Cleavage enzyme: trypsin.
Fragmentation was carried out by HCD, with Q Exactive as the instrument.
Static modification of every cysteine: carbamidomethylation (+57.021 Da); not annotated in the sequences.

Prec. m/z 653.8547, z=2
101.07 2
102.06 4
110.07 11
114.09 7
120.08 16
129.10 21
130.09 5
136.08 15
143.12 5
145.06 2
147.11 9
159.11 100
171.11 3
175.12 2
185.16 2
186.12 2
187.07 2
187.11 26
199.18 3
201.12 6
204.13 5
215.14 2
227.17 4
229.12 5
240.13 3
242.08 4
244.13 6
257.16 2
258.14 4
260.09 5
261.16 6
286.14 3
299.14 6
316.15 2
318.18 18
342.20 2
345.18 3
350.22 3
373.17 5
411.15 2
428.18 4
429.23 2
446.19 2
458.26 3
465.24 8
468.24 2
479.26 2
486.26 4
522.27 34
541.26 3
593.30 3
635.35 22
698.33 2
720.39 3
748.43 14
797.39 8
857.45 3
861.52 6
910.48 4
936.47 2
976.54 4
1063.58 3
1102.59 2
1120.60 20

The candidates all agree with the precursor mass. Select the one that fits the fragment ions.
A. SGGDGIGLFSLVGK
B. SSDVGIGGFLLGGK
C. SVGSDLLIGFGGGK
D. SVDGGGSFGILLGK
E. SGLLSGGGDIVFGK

C
Tally of matched b and y ions: 3 for A, 6 for B, 15 for C, 4 for D and 7 for E.

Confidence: high
Peak assignments:
- y1, 147.11
- y2, 204.13
- y3, 261.16
- y4, 318.18
- y5, 465.24
- y6, 522.27
- y7, 635.35
- y8, 748.43
- y9, 861.52
- y10, 976.54
- y11, 1063.58
- y12, 1120.60
- b2, 187.11
- b3, 244.13
- b5, 446.19
- y1-H2O, 129.10
- y1-NH3, 130.09
- y2-H2O, 186.12
- y12-H2O, 1102.59
- b5-H2O, 428.18
- b6-H2O, 541.26
- a2, 159.11
- IG-CO internal, 143.12
- GS internal, 145.06
- IG internal, 171.11
- LL-CO internal, 199.18
- DL-CO internal, 201.12
- LL internal, 227.17
- DL internal, 229.12
- GSD-H2O internal, 242.08
- GSD internal, 260.09
- SDL internal, 316.15
- DLL internal, 342.20
- GSDL internal, 373.17
- F immonium, 120.08